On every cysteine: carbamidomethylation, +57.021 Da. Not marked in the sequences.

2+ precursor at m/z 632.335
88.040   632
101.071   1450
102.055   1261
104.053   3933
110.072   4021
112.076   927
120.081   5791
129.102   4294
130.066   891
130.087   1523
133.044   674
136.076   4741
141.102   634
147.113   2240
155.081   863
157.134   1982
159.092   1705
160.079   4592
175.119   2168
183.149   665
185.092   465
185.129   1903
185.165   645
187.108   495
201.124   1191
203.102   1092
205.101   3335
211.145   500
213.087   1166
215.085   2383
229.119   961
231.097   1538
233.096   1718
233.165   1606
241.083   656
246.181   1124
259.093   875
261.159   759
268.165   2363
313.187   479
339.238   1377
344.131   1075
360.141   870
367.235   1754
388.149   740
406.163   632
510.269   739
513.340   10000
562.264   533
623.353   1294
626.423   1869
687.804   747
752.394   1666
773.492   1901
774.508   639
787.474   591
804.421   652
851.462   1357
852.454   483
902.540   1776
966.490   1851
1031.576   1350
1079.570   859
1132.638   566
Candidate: MTEEFLPGLVK
Est. probability: 0.99
Modifications: none; Chemical formula: C58H94N12O17S; Calculated mass: 1262.6581 Da; Matched intensity: 50%; Cleavages seen: 8 of 10; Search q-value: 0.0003; Precursor neutral mass: 1262.655 Da; Order not fixed by the main ion series: P7-L9
Marked peaks:
88.040   632 <n/a>
101.071   1450 <n/a>
102.055   1261 <E immonium>
104.053   3933 <M immonium>
110.072   4021 <n/a>
112.076   927 <n/a>
120.081   5791 <F immonium>
129.102   4294 <y1-H2O>
130.066   891 <n/a>
130.087   1523 <y1-NH3>
133.044   674 <n/a>
136.076   4741 <n/a>
141.102   634 <n/a>
147.113   2240 <y1>
155.081   863 <n/a>
157.134   1982 <n/a>
159.092   1705 <n/a>
160.079   4592 <n/a>
175.119   2168 <n/a>
183.149   665 <n/a>
185.092   465 <n/a>
185.129   1903 <n/a>
185.165   645 <n/a>
187.108   495 <n/a>
201.124   1191 <n/a>
203.102   1092 <n/a>
205.101   3335 <a2>
211.145   500 <n/a>
213.087   1166 <n/a>
215.085   2383 <b2-H2O>
229.119   961 <n/a>
231.097   1538 <n/a>
233.096   1718 <b2>
233.165   1606 <n/a>
241.083   656 <n/a>
246.181   1124 <y2>
259.093   875 <n/a>
261.159   759 <n/a>
268.165   2363 <int. LPG>
313.187   479 <n/a>
339.238   1377 <n/a>
344.131   1075 <b3-H2O>
360.141   870 <int. TEE>
367.235   1754 <int. PGLV>
388.149   740 <int. EEF-H2O>
406.163   632 <int. EEF>
510.269   739 <n/a>
513.340   10000 <y5>
562.264   533 <n/a>
623.353   1294 <n/a>
626.423   1869 <y6>
687.804   747 <n/a>
752.394   1666 <n/a>
773.492   1901 <y7>
774.508   639 <n/a>
787.474   591 <n/a>
804.421   652 <n/a>
851.462   1357 <n/a>
852.454   483 <n/a>
902.540   1776 <y8>
966.490   1851 <n/a>
1031.576   1350 <y9>
1079.570   859 <n/a>
1132.638   566 <y10>
Likely co-fragmented peptide: LALDVEIATYR, charge 2, m/z 632.35; its peaks: y1 at 175.119, b2 at 185.129, y4 at 510.269, y5 at 623.353, y6 at 752.394, y7 at 851.462, y8 at 966.490, y9 at 1079.570

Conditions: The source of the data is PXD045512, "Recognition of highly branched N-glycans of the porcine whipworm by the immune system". The sample analysed here came from Trichuris suis. Cleavage enzyme: trypsin. Which instrument? Q Exactive.